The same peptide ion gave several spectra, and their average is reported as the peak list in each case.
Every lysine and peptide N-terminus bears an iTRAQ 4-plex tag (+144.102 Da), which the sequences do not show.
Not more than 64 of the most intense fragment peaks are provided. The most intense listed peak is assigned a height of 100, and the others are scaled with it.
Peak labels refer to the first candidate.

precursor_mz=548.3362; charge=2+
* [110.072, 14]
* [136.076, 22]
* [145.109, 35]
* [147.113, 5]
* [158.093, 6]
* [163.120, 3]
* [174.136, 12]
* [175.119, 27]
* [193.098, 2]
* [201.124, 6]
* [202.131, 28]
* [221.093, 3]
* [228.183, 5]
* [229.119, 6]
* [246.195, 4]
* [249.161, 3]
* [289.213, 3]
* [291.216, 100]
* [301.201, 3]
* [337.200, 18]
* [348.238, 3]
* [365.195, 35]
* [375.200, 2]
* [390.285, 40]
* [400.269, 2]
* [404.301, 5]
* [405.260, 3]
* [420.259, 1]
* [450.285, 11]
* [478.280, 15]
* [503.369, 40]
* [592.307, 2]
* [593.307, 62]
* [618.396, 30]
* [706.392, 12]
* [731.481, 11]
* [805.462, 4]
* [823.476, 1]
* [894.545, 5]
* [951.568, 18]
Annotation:
291.216,y1
390.285,y2
503.369,y3
618.396,y4
731.481,y5
894.545,y6
202.131,b1
365.195,b2
478.280,b3
593.307,b4
706.392,b5
805.462,b6
174.136,a1
337.200,a2
450.285,a3
201.124,ID-CO internal
229.119,ID internal
136.076,Imm-Y
145.109,whole tag
Potential peptides: {"GYIDIVK": "99%"}
Formula: C46[13C]6H86N10[15N]2O13; Backbone bonds with an ion: 6 of 6

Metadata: The sample under study is from Plasmodium falciparum. Method used for fragmentation: HCD.